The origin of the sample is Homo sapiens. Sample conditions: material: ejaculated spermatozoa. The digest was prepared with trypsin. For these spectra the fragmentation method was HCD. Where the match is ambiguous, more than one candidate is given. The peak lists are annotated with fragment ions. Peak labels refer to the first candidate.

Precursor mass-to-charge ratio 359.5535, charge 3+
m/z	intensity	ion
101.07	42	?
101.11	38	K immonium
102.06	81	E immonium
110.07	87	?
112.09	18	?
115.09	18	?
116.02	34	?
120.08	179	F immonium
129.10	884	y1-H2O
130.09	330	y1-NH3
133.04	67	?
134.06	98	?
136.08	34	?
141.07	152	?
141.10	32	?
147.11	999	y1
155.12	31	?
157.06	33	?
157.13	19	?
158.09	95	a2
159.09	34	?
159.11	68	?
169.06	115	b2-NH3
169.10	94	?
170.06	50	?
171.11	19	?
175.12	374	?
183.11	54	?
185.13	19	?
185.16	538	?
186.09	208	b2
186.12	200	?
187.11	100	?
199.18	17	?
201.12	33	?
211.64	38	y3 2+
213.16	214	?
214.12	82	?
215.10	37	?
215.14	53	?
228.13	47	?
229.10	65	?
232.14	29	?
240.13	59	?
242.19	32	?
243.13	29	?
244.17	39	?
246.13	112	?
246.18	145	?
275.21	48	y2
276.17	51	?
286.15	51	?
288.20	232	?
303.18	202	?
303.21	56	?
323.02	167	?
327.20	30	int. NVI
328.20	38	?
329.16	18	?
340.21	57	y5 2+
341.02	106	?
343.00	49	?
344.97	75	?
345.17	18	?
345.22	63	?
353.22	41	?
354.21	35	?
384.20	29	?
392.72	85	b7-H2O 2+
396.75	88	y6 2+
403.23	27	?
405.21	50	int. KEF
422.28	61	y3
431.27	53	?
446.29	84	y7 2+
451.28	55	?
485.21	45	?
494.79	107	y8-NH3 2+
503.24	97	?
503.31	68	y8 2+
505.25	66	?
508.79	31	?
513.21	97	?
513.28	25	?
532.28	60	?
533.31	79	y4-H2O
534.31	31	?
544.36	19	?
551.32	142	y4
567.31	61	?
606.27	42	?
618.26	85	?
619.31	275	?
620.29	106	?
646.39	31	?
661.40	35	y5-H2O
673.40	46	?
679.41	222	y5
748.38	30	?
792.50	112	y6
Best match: ANVIKEFKK
Match confidence: almost certain
Formula: C50H85N13O13; Precursor mass error: -0.3 ppm; Intensity explained: 43%; Source protein: Izumo sperm-egg fusion protein 2 (IZUMO2, Q6UXV1); Observed mass: 1075.639 Da; Residues the ladder does not order: none